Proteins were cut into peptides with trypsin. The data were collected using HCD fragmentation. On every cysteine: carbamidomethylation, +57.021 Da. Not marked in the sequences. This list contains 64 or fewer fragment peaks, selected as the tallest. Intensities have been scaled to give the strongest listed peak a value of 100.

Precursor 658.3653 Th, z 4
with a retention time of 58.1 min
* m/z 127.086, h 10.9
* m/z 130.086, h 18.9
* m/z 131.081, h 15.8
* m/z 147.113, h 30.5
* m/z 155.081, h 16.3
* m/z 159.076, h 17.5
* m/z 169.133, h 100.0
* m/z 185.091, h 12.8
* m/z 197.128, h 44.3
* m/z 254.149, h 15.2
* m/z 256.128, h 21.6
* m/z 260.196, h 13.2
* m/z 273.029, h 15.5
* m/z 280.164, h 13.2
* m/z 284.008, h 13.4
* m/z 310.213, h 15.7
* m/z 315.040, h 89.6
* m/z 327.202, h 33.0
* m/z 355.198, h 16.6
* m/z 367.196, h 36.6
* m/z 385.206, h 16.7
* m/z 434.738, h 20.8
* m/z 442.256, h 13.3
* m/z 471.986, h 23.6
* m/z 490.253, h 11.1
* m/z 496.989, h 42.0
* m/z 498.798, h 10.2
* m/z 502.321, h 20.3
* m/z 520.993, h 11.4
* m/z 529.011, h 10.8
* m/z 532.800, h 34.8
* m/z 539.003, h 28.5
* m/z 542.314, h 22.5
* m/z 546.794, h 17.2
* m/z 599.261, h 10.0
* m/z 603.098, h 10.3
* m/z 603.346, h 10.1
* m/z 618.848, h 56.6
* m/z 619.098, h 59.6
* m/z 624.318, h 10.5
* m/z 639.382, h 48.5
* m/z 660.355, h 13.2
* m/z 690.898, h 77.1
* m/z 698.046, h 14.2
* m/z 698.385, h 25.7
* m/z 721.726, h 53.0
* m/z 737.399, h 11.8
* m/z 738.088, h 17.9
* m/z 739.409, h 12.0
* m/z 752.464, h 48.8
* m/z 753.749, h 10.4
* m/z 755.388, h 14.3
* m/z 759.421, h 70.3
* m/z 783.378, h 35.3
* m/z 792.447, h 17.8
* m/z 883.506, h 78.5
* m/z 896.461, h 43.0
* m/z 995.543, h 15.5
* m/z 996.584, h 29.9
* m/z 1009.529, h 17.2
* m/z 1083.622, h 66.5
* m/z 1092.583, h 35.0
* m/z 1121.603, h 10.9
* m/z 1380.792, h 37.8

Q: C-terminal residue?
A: Lysine (K)

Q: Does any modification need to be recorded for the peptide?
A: Yes. Reportable: oxidation on M11.

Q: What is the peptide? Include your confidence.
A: TGPVLAISHGM[+15.9949]GIPSISIMLHELIK - near certain

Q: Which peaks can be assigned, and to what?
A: 147.11 = y(1), 260.20 = y(2), 502.32 = y(4), 639.38 = y(5), 752.46 = y(6), 883.51 = y(7), 442.26 = y(7) 2+, 996.58 = y(8), 498.80 = y(8) 2+, 1083.62 = y(9), 542.31 = y(9) 2+, 1380.79 = y(12), 690.90 = y(12) 2+, 660.36 = y(18) 3+, 698.05 = y(19) 3+, 721.73 = y(20) 3+, 759.42 = y(21) 3+, 792.45 = y(22) 3+, 618.85 = y(23) 4+, 159.08 = b(2), 256.13 = b(3), 355.20 = b(4), 130.09 = y(1)-NH3, 131.08 = a(2), 327.20 = a(4), 127.09 = int GP-CO, 155.08 = int GP, 169.13 = int PV-CO, 185.09 = int PS, 197.13 = int PV, 254.15 = int GPV, 310.21 = int PVL, 385.21 = int PSIS, 619.10 = y(23) 4+ 13C, 698.39 = y(19) 3+ 13C